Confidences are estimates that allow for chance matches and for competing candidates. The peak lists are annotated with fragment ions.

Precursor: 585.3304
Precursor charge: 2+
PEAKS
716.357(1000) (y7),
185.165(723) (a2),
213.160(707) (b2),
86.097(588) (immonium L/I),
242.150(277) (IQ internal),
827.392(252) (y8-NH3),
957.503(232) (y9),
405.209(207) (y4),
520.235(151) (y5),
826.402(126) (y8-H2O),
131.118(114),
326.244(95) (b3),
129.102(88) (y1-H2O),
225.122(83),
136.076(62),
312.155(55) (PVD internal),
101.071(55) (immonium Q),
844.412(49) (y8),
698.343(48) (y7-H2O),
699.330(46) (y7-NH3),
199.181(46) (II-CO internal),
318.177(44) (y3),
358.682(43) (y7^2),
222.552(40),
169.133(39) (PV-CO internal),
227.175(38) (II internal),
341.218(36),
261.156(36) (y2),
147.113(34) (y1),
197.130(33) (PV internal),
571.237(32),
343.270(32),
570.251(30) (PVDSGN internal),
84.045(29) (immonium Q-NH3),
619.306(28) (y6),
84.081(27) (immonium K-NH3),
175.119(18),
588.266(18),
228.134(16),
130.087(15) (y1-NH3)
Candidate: VIIQPVDSGNK - very high
Mods: none
Elemental formula: C51H88N14O17
Calculated mass: 1168.6452 Da
Matched intensity: 92%
Cleavages seen: 9 of 10
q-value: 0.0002
Protein match: 60S ribosomal protein L27 (BJF96_g5048, A0A2J8EWI2)
Protein positions: 23-33
Precursor neutral mass: 1168.646 Da
Order not shown by the fragments: V1-I2

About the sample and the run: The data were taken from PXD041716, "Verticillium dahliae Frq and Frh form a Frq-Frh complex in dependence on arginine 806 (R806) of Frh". Sampled organism(s): Verticillium dahliae JR2. The sample: strain: JR2; material: mycelium; medium: simulated xylem medium; time: 2 days; extract: GFP pull-down eluate. Protein digestion was performed with trypsin. What were the spectra measured on? Q Exactive HF. Fragment m/z values are singly charged equivalents where a charge could be assigned, and as recorded otherwise.